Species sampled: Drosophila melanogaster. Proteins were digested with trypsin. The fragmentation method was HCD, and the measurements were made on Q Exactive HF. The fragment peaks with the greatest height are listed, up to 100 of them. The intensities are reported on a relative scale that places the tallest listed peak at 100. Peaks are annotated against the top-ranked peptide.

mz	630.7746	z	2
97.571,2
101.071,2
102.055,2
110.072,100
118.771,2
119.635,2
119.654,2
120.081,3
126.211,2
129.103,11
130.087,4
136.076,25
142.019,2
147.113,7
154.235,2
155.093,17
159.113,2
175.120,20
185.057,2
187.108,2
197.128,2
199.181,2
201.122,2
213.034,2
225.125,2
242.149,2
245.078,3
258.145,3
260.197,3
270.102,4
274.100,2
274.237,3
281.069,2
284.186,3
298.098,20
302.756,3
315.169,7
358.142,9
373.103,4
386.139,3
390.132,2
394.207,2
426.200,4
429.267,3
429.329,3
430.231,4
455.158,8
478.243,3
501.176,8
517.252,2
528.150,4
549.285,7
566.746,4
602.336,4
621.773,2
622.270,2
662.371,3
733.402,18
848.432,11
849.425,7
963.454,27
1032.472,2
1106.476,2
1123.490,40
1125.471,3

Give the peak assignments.
imm. H 110.072; y1 175.120; a2 270.102; b2 298.098; y4 478.243; b4 528.150; y5 549.285; p-H2O 2+ 621.773; p-NH3 2+ 622.270; y6 662.371; y7 733.402; y8 848.432; y9 963.454; y10-NH3 1106.476; y10 1123.490

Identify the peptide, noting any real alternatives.
1. HC(+57.02)DDALATAMR: secure

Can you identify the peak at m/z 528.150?
m/z 528.150 represents b4, namely the first 4 residues (HCDD), charge 1+.

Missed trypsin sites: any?
None.

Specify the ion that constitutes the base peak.
The identity of the m/z 110.072 peak is imm. H: the immonium ion of histidine.